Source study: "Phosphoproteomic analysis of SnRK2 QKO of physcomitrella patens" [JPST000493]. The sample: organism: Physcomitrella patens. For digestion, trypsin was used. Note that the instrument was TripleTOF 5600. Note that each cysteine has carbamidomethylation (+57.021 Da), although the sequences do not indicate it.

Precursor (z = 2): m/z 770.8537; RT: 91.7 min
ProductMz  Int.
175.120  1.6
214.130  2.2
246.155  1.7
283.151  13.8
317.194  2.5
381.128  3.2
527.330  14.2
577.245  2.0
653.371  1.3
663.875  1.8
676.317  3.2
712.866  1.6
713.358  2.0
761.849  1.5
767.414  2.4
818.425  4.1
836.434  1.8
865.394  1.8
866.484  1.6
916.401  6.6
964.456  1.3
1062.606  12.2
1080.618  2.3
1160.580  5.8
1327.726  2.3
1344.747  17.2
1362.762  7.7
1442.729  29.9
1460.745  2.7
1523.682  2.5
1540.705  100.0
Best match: RGS[Phospho]PVVNGS[Phospho]PIAAR (99%)
Modified residues: phosphorylation on S3 and phosphorylation on S9; Elemental formula: C58H103N21O24P2; Calculated mass: 1539.6960 Da; Explained intensity: 70%; Bond coverage: 8 of 13; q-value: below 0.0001; Precursor neutral mass: 1539.693 Da
Matched peaks:
| m/z | ion |
|---|---|
| 175.120 | y1 |
| 246.155 | y2 |
| 317.194 | y3 |
| 527.330 | y5 |
| 865.394 | y8 |
| 964.456 | y9 |
| 1160.580 | y11 |
| 214.130 | b2 |
| 381.128 | b3 |
| 577.245 | b5 |
| 676.317 | b6 |
| 653.371 | y7-H3PO4 |
| 767.414 | y8-H3PO4 |
| 866.484 | y9-H3PO4 |
| 1062.606 | y11-H3PO4 |
| 283.151 | b3-H3PO4 |
| 916.401 | b9-H3PO4 |
| 761.849 | parent-H2O^2 |
| 1540.705 | parent |